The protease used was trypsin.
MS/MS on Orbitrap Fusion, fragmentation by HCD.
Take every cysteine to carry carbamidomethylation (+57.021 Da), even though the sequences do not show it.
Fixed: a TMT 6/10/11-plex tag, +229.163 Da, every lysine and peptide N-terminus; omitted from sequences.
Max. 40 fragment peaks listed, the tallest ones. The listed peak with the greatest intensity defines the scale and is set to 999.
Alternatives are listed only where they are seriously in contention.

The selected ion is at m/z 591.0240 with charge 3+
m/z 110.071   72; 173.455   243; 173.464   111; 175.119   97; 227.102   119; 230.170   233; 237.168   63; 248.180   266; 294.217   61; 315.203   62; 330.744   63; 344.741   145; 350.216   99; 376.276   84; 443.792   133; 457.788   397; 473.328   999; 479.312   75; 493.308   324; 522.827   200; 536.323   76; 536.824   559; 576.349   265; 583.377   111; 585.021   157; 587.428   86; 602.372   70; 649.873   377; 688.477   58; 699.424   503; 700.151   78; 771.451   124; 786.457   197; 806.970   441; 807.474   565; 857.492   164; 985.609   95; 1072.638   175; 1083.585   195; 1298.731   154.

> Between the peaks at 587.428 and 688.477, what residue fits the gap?
Taking the difference yields 101.049, in agreement with threonine (T), residue mass 101.048.

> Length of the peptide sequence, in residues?
It has 10 residues.

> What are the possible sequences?
1. KTPEASPEPK (0.99)

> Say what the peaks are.
227.102 [internal PE]; 230.170 [whole tag]; 237.168 [y2++]; 294.217 [b1++]; 344.741 [b2++]; 350.216 [y4++]; 376.276 [y1]; 457.788 [b4++]; 473.328 [y2]; 493.308 [b5++]; 536.824 [b6++]; 576.349 [b7-H2O++]; 585.021 [p-H2O+++]; 587.428 [b1]; 602.372 [y3]; 649.873 [b8++]; 688.477 [b2]; 699.424 [y4]; 786.457 [y5]; 857.492 [y6]; 985.609 [b5]; 1072.638 [b6]; 1083.585 [y8]; 1298.731 [b8]

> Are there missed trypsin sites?
Total missed: 1 (after K1).

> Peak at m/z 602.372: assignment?
The m/z 602.372 peak is y3, meaning the last 3 residues (EPK), charge 1+.